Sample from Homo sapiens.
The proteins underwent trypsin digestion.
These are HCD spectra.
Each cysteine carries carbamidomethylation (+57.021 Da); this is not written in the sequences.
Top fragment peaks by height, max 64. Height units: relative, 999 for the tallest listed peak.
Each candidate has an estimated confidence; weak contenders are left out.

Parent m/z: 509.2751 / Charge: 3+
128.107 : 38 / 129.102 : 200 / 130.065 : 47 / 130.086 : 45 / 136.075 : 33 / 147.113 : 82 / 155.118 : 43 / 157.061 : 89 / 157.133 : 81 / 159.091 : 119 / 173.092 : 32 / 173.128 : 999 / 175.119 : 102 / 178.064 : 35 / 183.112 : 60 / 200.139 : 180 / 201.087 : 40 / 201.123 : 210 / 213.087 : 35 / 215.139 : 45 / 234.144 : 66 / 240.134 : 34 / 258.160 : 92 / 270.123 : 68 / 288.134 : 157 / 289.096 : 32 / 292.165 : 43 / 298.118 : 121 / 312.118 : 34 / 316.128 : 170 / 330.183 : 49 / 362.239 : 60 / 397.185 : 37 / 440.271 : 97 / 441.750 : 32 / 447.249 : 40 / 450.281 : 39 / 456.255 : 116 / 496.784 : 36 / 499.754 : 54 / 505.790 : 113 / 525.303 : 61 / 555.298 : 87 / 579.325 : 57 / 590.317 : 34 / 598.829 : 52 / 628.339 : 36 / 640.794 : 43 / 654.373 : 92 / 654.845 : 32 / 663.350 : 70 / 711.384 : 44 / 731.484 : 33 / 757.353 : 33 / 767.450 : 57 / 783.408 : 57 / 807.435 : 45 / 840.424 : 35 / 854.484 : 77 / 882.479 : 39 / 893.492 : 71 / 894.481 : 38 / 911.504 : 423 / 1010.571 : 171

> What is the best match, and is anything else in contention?
- TVEWVGSLVDRHK (99%)

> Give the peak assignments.
a2 at 173.128, y8 at 911.504, b2 at 201.123, y1-18 at 129.102, y9 at 1010.571, int(EW) at 316.128, int(EW-28) at 288.134, int(EW-18) at 298.118, W immonium at 159.091, y8(2+) at 456.255, y9(2+) at 505.790, y3 at 440.271, y5 at 654.373, y4 at 555.298, y1 at 147.113, y7 at 854.484, y8-18 at 893.492, y11(2+) at 663.350, b2-18 at 183.112, y6 at 767.450, y10(2+) at 598.829, y1-17 at 130.086, y8-18(2+) at 447.249, y8-17 at 894.481, y9-18(2+) at 496.784, y10-17(2+) at 590.317

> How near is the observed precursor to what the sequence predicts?
The calculated m/z equals 509.2756; accordingly, the error equals -0.9 ppm.

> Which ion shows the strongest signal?
The ion a2 gives the peak at m/z 173.128; it corresponds to the first 2 residues (TV), charge 1+, minus CO.

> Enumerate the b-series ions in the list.
b2.